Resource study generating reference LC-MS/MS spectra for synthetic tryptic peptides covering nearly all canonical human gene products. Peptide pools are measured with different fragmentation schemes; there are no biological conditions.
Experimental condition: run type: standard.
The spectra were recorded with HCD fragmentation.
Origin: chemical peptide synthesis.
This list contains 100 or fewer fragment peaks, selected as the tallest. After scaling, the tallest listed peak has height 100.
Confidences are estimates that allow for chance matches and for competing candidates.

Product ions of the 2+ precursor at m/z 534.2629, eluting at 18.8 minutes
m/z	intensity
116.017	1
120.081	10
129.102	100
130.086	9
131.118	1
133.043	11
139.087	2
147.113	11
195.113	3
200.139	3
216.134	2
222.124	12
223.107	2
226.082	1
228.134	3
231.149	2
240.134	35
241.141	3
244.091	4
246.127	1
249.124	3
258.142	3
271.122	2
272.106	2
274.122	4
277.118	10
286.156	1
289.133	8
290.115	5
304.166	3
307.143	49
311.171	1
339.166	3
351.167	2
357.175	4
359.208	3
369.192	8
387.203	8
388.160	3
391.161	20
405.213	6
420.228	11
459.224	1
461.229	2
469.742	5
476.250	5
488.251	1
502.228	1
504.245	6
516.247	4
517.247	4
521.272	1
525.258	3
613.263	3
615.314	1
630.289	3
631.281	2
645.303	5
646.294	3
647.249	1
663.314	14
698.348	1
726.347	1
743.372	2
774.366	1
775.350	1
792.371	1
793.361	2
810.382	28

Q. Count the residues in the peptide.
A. The peptide is 8 residues long.

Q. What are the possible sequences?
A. EKFENLC(+57.02)K (0.99)

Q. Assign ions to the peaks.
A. 147.11 [y1] | 307.14 [y2] | 420.23 [y3] | 663.31 [y5] | 810.38 [y6] | 469.74 [y7(2+)] | 258.14 [b2] | 405.21 [b3] | 129.10 [y1-H2O] | 130.09 [y1-NH3] | 289.13 [y2-H2O] | 290.12 [y2-NH3] | 517.25 [y4-NH3] | 645.30 [y5-H2O] | 792.37 [y6-H2O] | 793.36 [y6-NH3] | 461.23 [y7-NH3(2+)] | 240.13 [b2-H2O] | 387.20 [b3-H2O] | 516.25 [b4-H2O] | 630.29 [b5-H2O] | 743.37 [b6-H2O] | 525.26 [parent-H2O(2+)] | 200.14 [NL-CO internal] | 226.08 [EN-H2O internal] | 228.13 [NL internal] | 244.09 [EN internal] | 246.13 [LC(+57.02)-CO internal] | 249.12 [FE-CO internal] | 274.12 [LC(+57.02) internal] | 277.12 [FE internal] | 339.17 [ENL-H2O internal] | 357.18 [ENL internal] | 391.16 [FEN internal] | 504.25 [FENL internal] | 120.08 [imm F] | 133.04 [imm C(cam)]

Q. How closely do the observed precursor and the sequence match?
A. Using the theoretical m/z of 534.2631, one obtains an error of -0.5 ppm.

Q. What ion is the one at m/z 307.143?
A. For m/z 307.143, the assignment is y2: the last 2 residues (CK), charge 1+.